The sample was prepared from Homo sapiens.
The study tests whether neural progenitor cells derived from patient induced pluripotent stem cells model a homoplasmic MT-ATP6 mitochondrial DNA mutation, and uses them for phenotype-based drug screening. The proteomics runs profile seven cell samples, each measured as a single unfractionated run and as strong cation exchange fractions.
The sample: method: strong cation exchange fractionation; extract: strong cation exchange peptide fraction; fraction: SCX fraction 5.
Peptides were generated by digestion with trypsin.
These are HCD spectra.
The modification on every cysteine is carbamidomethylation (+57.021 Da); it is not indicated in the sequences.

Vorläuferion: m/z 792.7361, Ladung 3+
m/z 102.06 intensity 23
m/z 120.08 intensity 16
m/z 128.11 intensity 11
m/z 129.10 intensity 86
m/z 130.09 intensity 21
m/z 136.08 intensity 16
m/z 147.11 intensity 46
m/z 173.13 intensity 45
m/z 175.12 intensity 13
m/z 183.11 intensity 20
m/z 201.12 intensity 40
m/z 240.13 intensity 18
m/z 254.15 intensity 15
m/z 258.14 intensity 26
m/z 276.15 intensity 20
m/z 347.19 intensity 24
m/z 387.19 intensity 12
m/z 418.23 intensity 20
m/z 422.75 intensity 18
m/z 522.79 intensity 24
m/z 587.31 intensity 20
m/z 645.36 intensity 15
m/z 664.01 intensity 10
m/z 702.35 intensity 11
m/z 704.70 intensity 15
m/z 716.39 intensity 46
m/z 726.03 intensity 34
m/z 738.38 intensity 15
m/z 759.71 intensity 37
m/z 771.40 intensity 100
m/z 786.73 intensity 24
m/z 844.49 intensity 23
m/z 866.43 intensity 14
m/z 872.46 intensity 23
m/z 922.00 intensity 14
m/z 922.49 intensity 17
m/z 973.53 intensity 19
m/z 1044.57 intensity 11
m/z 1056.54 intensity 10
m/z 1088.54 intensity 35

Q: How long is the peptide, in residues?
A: Residue count: 22.

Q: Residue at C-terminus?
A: Lysine (K).

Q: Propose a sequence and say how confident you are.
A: VTADM[Oxidation]VKEALEEAEKAQVAAEK 0.99

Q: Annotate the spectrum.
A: y1 at 147.11, y2 at 276.15, y3 at 347.19, y4 at 418.23, y6 at 645.36, y7 at 716.39, y8 at 844.49, y8^2 at 422.75, y9 at 973.53, y10 at 1044.57, y10^2 at 522.79, y11^2 at 587.31, y16^2 at 872.46, y17^2 at 922.00, y19^3 at 702.35, y20^2 at 1088.54, y20^3 at 726.03, y21^3 at 759.71, b2 at 201.12, b4 at 387.19, b16^2 at 866.43, y1-H2O at 129.10, y1-NH3 at 130.09, y2-H2O at 258.14, b2-H2O at 183.11, b3-H2O at 254.15, b10-H2O at 1056.54, a2 at 173.13, prec-CH4SO^3 at 771.40, prec-H2O^3 at 786.73, imm. E at 102.06, y17^2 isotope at 922.49